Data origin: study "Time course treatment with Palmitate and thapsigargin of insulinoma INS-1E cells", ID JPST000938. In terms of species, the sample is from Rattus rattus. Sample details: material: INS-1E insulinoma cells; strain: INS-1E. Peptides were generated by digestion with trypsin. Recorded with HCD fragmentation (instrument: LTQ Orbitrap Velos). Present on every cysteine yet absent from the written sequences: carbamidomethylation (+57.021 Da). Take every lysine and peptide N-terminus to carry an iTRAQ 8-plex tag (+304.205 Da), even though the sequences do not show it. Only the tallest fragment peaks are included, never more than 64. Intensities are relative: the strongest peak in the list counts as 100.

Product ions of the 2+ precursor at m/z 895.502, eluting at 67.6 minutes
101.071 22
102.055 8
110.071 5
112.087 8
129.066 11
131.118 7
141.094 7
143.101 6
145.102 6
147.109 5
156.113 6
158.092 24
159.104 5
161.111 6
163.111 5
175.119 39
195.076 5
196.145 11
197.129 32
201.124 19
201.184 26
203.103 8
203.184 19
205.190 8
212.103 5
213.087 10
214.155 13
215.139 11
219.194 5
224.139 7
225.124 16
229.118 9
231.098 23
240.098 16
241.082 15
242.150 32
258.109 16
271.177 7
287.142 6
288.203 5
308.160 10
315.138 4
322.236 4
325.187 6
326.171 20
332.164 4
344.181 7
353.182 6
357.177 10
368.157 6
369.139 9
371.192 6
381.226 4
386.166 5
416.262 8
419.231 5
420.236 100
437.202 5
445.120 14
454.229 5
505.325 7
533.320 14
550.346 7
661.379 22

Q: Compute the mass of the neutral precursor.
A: The neutral mass is 1788.989 Da, from (m/z − 1.00728) × 2.

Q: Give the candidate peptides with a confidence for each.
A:
1. DLQITEIQEQLR: secure

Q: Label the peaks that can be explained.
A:
- 420.236: b1
- 175.119: y1
- 158.092: y1-NH3
- 661.379: b3
- 101.071: imm(Q)
- 326.171: internal ITE-H2O
- 533.320: b2
- 416.262: y3
- 102.055: imm(E)
- 112.087: imm(R-NH3)
- 344.181: internal ITE
- 271.177: y2-NH3
- 505.325: a2
- 353.182: internal EIQ-H2O
- 371.192: internal EIQ
- 368.157: internal QEQ-H2O
- 288.203: y2
- 386.166: internal QEQ

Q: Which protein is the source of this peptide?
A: BRCA1-associated protein (Brap, A6J1D1, Rattus norvegicus), residues 522 to 533.

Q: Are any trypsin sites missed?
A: No missed cleavages.

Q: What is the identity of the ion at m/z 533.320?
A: m/z 533.320 corresponds to b2, i.e. the first 2 residues (DL), charge 1+.